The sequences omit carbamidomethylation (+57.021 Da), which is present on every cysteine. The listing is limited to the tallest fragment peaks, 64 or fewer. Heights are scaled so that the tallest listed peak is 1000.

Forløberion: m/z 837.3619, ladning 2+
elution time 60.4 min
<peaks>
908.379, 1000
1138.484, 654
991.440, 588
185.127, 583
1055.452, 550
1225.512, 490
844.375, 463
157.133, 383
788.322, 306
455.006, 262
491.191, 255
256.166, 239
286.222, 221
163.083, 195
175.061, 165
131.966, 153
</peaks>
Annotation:
y8	908.379
y9	1055.452
b2	185.127
b3	256.166
y8-CH4SO	844.375
y10-CH4SO	1138.484
y11-CH4SO	1225.512
a2	157.133
Proposed peptide: ALAESM[Oxidation]FGDDDAM[Oxidation]IR - very likely
Modified residues: oxidation on M6 and oxidation on M13 | Calculated monoisotopic mass: 1672.7073 Da | Matched intensity: 67% | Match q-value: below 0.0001 | From protein: ATP-dependent Clp protease ATP-binding subunit ClpC (clpC, Q99W78) | Location: 557-571 | Measured neutral mass: 1672.709 Da

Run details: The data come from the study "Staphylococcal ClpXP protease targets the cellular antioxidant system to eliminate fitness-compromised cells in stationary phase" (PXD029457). Species of origin: Staphylococcus aureus. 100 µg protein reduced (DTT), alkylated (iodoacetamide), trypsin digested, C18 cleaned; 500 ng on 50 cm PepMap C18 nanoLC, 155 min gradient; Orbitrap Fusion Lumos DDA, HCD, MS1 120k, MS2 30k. The digestion used trypsin. Spectra were acquired on Orbitrap Fusion Lumos.